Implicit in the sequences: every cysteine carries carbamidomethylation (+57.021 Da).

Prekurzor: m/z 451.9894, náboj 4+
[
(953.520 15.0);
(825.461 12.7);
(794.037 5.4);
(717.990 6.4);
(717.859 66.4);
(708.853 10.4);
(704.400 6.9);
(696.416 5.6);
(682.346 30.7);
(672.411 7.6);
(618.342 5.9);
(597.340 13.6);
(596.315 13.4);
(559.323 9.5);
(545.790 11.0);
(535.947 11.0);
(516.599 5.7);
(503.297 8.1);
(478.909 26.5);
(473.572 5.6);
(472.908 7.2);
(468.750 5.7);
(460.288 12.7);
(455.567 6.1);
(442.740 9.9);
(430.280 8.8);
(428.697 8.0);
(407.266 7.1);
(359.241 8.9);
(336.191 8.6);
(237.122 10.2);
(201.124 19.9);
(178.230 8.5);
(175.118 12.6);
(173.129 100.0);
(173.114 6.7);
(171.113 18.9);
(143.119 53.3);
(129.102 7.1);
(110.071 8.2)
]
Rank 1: SLGLAGDTHQEVHTALR (prob. 0.99)
Modified residues: none | Molecular formula: C76H125N25O26 | Share of listed intensity explained: 74% | Measured neutral mass: 1803.928 Da | Peptide ends: one end was not made by the enzyme | Residues the ladder does not order: S1-L2, G6-D7, A15-L16
Fragment annotation: a2 (173.129); y13^2 (717.859); internal-LG-CO (143.119); y12^2 (682.346); y13^3 (478.909); b2 (201.124); internal-LG (171.113); y8 (953.520); y5 (597.340); y10^2 (596.315); y4 (460.288); y7 (825.461); y1 (175.118); y9^2 (545.790); y13-H2O^2 (708.853); y3 (359.241); Imm-H (110.071); y14^3 (516.599); y8-NH3^2 (468.750); y6 (696.416)

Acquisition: Digest: trypsin. The measurements used Orbitrap Fusion Lumos as the mass spectrometer and HCD for fragmentation.